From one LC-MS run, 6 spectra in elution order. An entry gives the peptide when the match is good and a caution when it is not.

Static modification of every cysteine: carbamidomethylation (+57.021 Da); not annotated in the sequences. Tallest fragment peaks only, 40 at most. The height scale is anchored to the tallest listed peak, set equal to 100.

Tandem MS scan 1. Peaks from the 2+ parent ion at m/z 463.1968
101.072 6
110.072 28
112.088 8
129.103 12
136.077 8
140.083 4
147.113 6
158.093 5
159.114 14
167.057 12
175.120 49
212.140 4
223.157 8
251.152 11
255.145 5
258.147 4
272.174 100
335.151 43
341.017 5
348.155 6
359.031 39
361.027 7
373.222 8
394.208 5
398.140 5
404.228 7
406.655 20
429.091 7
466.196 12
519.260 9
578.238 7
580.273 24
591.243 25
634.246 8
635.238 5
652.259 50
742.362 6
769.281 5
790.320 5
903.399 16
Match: IPDQDCR and a sodium ion in place of a proton (+21.982 Da), position not fixed by the fragments 0.90
From protein: Electron transfer flavoprotein-ubiquinone oxidoreductase (CAALFM_C501960CA, A0A1D8PNB3)
Assignments:
imm. Q	101.072
imm. R-NH3	112.088
y1-NH3	158.093
y1	175.120
y2	335.151
b3	348.155
y6-NH3++	398.140
y6++	406.655
y4	578.238
b5	591.243

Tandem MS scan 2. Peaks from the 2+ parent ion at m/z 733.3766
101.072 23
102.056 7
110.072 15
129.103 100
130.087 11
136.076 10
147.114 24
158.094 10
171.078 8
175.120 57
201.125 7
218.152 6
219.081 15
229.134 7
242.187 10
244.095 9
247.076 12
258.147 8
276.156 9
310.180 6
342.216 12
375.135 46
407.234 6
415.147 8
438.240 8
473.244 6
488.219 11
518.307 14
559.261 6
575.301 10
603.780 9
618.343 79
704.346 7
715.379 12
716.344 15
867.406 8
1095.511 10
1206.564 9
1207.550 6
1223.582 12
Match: LKQDIYEHGYAK as its M+1 isotope 0.85
Calculated mass: 1463.7409 Da; Bonds covered: 8 of 11; From protein: Uncharacterized protein (CAALFM_C111200WA, A0A1D8PF42)
Assignments:
imm. Q	101.072
imm. E	102.056
imm. H	110.072
y1-H2O	129.103
y1-NH3	130.087
imm. Y	136.076
y1	147.114
y2-NH3	201.125
y2	218.152
b2	242.187
y4	438.240
y5	575.301
y10-NH3++	603.780
y6	704.346
y7	867.406
y9	1095.511
y10-NH3	1206.564
y10	1223.582

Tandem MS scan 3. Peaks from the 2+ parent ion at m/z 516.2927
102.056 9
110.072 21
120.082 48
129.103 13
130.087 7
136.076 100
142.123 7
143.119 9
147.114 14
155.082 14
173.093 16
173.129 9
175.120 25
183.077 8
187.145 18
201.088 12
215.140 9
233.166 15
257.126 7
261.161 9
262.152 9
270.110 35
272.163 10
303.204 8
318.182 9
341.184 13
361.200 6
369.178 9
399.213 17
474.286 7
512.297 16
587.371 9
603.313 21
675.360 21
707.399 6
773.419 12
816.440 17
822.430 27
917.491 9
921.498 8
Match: LTNDLIWR as its M+1 isotope 0.99
Calculated mass: 1029.5607 Da; Bonds covered: 6 of 7; From protein: RSC chromatin remodeling complex ATPase subunit (STH1, A0A1D8PJG4)
Assignments:
y1	175.120
a2	187.145
b2	215.140
y2	361.200
y3	474.286
y4	587.371
y6	816.440
y7	917.491

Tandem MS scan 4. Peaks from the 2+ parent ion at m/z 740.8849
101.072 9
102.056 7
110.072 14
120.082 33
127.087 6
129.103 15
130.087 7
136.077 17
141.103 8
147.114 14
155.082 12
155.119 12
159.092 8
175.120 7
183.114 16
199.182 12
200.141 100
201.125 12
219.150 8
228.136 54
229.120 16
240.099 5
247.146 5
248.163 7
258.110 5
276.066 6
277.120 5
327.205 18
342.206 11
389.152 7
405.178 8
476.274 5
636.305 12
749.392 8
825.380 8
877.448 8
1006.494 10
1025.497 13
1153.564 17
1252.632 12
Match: NIVFEQICDITK as its M+1 isotope 0.99
Calculated mass: 1478.7439 Da; Bonds covered: 9 of 11; From protein: Tubulin tyrosine ligase (CAALFM_C401730CA, A0A1D8PLC3)
Assignments:
imm. Q	101.072
imm. E	102.056
imm. F	120.082
y1-H2O	129.103
y1-NH3	130.087
y1	147.114
a2	200.141
internal DI-CO	201.125
internal VF-CO	219.150
b2	228.136
internal DI	229.120
internal EQ-H2O	240.099
internal VF	247.146
y2	248.163
internal EQ	258.110
internal CD	276.066
internal FE	277.120
b3	327.205
internal ICD	389.152
internal FEQ	405.178
y4	476.274
y5	636.305
y6	749.392
y7	877.448
y8	1006.494
y9	1153.564
y10	1252.632

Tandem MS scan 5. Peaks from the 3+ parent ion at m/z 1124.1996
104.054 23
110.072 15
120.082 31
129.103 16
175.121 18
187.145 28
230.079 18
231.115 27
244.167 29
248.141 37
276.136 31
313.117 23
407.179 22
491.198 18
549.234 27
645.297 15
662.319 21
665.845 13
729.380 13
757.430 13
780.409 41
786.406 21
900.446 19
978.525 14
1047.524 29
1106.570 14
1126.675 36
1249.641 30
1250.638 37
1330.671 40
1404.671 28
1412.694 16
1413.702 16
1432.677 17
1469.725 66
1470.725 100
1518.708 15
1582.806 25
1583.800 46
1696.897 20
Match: QFMTPAPNIHLWNDMNEPSVFNGPETSAPK as its M+1 isotope 0.80
Assignments:
imm. M	104.054
imm. H	110.072
imm. F	120.082
y1-H2O	129.103
y2	244.167
a2	248.141
b2	276.136
b3	407.179
b4-NH3	491.198
y13++	665.845
y7	729.380
y8	786.406
y9	900.446
y10	1047.524
b11	1250.638
y13	1330.671

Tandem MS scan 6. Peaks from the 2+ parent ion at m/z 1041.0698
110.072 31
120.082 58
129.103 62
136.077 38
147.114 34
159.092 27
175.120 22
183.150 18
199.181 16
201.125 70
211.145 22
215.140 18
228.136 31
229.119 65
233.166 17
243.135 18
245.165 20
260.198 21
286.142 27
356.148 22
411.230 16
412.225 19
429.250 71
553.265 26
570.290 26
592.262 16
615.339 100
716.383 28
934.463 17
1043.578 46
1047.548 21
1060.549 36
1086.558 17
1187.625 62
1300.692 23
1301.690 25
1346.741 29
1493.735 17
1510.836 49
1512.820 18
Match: DILNNPLITEQLTPEEIK as its M+1 isotope 0.99
Calculated mass: 2079.1100 Da; Bonds covered: 9 of 17; From protein: Mitochondrial intermediate peptidase (OCT1, Q59RK9)
Assignments:
y1-H2O	129.103
y1	147.114
internal PL-CO	183.150
a2	201.125
internal PL	211.145
internal IT	215.140
internal LN	228.136
b2	229.119
internal EI	243.135
y2	260.198
internal PEE	356.148
b5-NH3	553.265
b5	570.290
y5	615.339
y6	716.383
y9	1086.558
y10	1187.625
y11	1300.692
y11 iso1	1301.690
b12-H2O	1346.741
y13	1510.836

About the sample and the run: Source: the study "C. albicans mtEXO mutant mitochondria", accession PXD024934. Species of origin: Candida albicans. The study examines how loss of the main mitochondrial RNA-degrading complex (mtEXO) changes the mitochondrial proteome of Candida albicans. Proteins from mitochondria isolated from mutant and control strains were compared by LC-MS/MS. Experimental condition: material: isolated mitochondria; extract: FASP trypsin digest. The proteins underwent trypsin digestion. The instrument in this experiment was LTQ Orbitrap Elite; ions were fragmented by HCD.